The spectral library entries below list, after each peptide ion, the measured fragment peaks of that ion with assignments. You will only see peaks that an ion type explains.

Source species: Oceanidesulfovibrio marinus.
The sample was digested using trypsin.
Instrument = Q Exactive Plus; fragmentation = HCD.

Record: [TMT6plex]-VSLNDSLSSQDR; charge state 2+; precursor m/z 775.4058
101.07 <28> immonium Q
112.09 <44> immonium R-NH3
158.09 <69> y1-NH3
175.12 <1000> y1
230.17 <556> whole tag
273.12 <87> y2-NH3
290.15 <42> y2
301.24 <311> a1
329.24 <538> b1
401.18 <48> y3-NH3
416.27 <198> b2
488.21 <44> y4-NH3
501.36 <36> a3
505.24 <49> y4
511.34 <23> b3-H2O
529.35 <105> b3
575.24 <47> y5-NH3
592.27 <70> y5
643.40 <67> b4
705.35 <25> y6
758.42 <554> b5
766.40 <320> p-H2O²⁺
766.90 <398> p-NH3²⁺
792.38 <621> y7
827.45 <33> b6-H2O
845.46 <116> b6
907.41 <47> y8
930.55 <26> a7
958.54 <138> b7
1021.46 <126> y9
1045.57 <78> b8
1132.60 <35> b9
1134.54 <64> y10
1204.55 <23> y11-NH3
1221.57 <371> y11
1260.66 <25> b10
1375.69 <206> b11
ID confidence: 99%

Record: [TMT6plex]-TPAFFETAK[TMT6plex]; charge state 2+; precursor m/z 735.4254
120.08 <155> immonium F
230.17 <1000> whole tag
303.22 <166> a1
331.22 <489> b1
358.26 <58> y1-H2O
376.28 <401> y1
447.31 <64> y2
548.36 <104> y3
677.40 <70> y4
726.42 <134> p-H2O²⁺
824.47 <65> y5
971.54 <70> y6
1139.63 <293> y8
ID confidence: 99%

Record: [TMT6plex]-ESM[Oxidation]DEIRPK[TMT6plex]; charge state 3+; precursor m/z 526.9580
102.06 <17> immonium E
112.09 <14> immonium R-NH3
230.17 <77> whole tag
237.17 <18> y2²⁺
331.22 <15> a1
359.21 <14> b1
371.76 <222> y4²⁺
376.27 <54> y1
418.25 <18> a2
436.28 <120> y5²⁺
473.33 <103> y2
505.62 <1000> p-CH4SO³⁺
520.95 <43> p-H2O³⁺
612.40 <14> y3-NH3
644.31 <65> b4-CH4SO
708.31 <24> b4
773.35 <60> b5-CH4SO
837.35 <23> b5
ID confidence: 99%

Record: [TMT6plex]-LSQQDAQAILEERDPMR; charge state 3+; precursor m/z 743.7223
175.12 <265> y1
230.17 <130> whole tag
315.26 <24> a1
337.67 <52> y5²⁺
343.25 <79> b1
385.20 <25> y3-H2O
386.19 <43> y3-NH3
401.18 <21> int ERD
402.20 <47> y6²⁺
403.21 <1000> y3
430.29 <50> b2
558.34 <29> b3
686.41 <16> b4
714.87 <105> y12²⁺
737.72 <21> p-H2O³⁺
738.05 <42> p-NH3³⁺
801.43 <100> b5
856.46 <26> b13²⁺
872.47 <25> b6
905.47 <21> b14-NH3²⁺
913.98 <764> b14²⁺
915.40 <21> y7-NH3
943.96 <43> y16²⁺
1000.52 <29> b7
1028.02 <53> b16²⁺
1071.56 <33> b8
1141.57 <20> y9-NH3
1184.65 <17> b9
1426.78 <17> b11
ID confidence: 99%